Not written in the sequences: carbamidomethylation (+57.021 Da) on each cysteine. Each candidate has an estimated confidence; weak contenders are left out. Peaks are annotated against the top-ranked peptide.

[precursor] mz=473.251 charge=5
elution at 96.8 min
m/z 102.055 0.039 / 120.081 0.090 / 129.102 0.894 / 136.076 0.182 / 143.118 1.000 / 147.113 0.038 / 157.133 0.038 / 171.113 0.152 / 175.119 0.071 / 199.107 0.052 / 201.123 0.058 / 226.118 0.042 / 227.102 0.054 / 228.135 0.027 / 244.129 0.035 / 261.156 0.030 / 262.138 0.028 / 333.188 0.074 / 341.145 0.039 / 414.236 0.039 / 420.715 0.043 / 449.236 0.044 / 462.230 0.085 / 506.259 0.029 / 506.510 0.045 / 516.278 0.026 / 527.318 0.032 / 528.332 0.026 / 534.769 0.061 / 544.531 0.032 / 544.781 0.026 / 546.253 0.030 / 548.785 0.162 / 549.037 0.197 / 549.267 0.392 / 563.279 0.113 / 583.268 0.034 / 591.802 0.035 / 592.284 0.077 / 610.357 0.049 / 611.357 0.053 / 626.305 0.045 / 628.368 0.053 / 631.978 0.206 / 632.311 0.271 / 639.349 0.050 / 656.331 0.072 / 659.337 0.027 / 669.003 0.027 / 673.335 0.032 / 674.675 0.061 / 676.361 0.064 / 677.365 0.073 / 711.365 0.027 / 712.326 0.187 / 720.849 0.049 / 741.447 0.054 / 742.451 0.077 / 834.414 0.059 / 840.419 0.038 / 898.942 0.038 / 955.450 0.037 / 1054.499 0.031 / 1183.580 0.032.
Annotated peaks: y1 +R at 175.12 | y3 +SA at 333.19 | y4 +E at 462.23 | y5 +S at 549.27 | y6 +Y at 712.33 | y7 +K at 840.42 | y7^2 at 420.72 | y8 +D at 955.45 | y9^2 +L at 534.77 | y10^2 +D at 592.28 | y11^2 +K at 656.33 | y12^2 +E at 720.85 | y14^2 +NL at 834.41 | y15^2 +E at 898.94 | y16^3 +P at 631.98 | y17^3 +K at 674.68 | b2 +GL at 171.11 | b3 +G at 228.14 | a2 at 143.12 | internal-PE-CO at 199.11 | internal-PE at 227.10 | internal-KD at 244.13 | internal-PEN at 341.15 | internal-PENLE at 583.27 | internal-PENLEK at 711.37 | immonium E at 102.06 | immonium Y at 136.08 | y16^3+i at 632.31
Proposed peptides:
#1 GLGLKPENLEKDLDKYSESAR [99%]
Calculated mass: 2361.2176 Da
Intensity explained: 56%
Cleavages seen: 17 of 20
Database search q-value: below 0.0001
Species: Mus musculus
Likely also present: KGDILTLLNSTNK [z=3] - y1 at 147.11 | y2 at 261.16 | b4 at 414.24 | y4 at 449.24 | b5 at 527.32 | y5 at 563.28 | b6 at 628.37 | y6 at 676.36 | b7 at 741.45

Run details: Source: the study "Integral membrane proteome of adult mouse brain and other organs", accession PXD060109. This sample is of Mus musculus origin. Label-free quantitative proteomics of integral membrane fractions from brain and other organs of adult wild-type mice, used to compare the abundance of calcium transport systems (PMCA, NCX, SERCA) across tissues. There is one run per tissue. Sample conditions: genotype: wild type; material: lung; extract: integral membrane fraction (carbonate-extracted); time: adult. The proteins had been digested by trypsin.